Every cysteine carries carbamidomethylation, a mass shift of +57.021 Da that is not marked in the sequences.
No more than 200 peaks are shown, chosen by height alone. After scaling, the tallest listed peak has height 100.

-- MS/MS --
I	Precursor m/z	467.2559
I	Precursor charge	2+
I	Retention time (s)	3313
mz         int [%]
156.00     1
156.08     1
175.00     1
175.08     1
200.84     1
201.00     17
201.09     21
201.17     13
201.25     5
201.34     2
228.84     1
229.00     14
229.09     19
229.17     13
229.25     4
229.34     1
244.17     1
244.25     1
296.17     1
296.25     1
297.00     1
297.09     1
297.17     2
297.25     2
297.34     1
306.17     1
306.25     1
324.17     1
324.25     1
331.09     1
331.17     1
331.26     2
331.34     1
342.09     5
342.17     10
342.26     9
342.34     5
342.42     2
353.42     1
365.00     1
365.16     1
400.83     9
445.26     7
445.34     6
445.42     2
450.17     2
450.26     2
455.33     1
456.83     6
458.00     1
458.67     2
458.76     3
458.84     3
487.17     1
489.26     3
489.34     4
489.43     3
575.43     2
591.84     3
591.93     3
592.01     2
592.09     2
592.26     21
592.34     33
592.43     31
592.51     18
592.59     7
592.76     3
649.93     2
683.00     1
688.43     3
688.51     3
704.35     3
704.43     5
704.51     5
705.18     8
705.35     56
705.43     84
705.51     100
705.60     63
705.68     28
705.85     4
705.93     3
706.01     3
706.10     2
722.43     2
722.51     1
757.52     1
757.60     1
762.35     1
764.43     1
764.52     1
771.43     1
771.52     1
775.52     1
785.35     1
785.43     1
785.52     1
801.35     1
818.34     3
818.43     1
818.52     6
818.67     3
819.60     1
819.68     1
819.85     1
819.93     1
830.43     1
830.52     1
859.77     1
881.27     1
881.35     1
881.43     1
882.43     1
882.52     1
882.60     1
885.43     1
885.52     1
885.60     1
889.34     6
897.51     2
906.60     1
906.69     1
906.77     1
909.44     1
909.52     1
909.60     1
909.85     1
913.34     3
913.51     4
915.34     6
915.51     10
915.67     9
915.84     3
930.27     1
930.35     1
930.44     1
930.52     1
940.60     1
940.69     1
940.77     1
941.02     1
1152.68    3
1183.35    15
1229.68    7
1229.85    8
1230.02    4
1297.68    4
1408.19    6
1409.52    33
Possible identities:
- DILFNSPK	near certain
Modifications: none
Precursor mass error: +0.6 ppm
Share of listed intensity explained: 24%
From protein: IstB-like ATP binding family protein (TS59_0675, A0AAE2JTN0)
Measured neutral mass: 932.497 Da
Termini: one end was not made by the enzyme
Stretches of unproven order: N5-K8
Fragment assignments:
201.09 → a2
229.09 → b2
342.17 → b3
400.83 → y7-H2O^2
445.26 → y4
489.34 → b4
592.34 → y5
688.43 → y6-NH3
705.51 → y6
818.52 → y7

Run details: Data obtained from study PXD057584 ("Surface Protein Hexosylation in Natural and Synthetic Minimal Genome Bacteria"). The study's record names Mycoplasmoides genitalium G37 and Mycoplasma mycoides subsp. capri str. GM12. Experimental condition: strain: JCVI-Syn3A; material: membrane-enriched cell fraction; genotype: synthetic minimal genome; medium: SP4 medium with 3 mg/mL maltose; time: stationary phase; extract: trypsin/Lys-C digest, C18 cleanup. enzyme=trypsin. What were the spectra measured on? LTQ Orbitrap Velos Pro. MS2 resolution: low (0.5 m/z tolerance).